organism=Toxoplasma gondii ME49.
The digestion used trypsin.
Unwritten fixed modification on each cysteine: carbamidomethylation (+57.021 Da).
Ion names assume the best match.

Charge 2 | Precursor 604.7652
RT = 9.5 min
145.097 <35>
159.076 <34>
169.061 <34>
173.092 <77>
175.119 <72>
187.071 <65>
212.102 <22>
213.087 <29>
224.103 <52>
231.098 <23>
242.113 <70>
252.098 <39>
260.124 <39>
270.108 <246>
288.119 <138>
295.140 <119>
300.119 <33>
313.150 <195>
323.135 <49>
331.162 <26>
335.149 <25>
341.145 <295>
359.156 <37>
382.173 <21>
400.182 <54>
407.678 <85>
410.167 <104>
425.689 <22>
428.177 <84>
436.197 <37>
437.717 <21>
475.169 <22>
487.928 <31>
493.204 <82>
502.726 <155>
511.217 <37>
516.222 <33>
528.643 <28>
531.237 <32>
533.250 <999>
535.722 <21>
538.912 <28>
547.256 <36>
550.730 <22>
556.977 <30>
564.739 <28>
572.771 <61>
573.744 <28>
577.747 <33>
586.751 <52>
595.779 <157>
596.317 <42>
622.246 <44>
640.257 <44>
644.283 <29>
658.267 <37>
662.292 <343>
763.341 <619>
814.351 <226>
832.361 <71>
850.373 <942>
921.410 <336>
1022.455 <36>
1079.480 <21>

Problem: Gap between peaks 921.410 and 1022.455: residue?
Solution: Taking the difference yields 101.045, in agreement with threonine (T), residue mass 101.048.

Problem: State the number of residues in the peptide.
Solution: The peptide has 11 residues.

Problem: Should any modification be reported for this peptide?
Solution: No modifications to list.

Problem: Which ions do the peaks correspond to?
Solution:
y1 +R 175.119
y2 +C 335.149
y3 +T 436.197
y4 +P 533.250
y5 +E 662.292
y6 +T 763.341
y6^2 382.173
y7 +S 850.373
y7^2 425.689
y8 +A 921.410
y9 +T 1022.455
y10 +G 1079.480
b2 +EG 187.071
b3 +T 288.119
b4 +A 359.156
y4-NH3 516.222
y5-H2O 644.283
y5-NH3^2 323.135
y7-H2O 832.361
y9-H2O^2 502.726
y10-H2O^2 531.237
b2-H2O 169.061
b3-H2O 270.108
b4-H2O 341.145
b5-H2O 428.177
b7-H2O 658.267
a2 159.076
a3 260.124
a4 331.162
int. TA-CO 145.097
int. TA 173.092
int. TE-H2O 213.087
int. TE 231.098

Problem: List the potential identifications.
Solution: {"EGTASTEPTCR": "high"}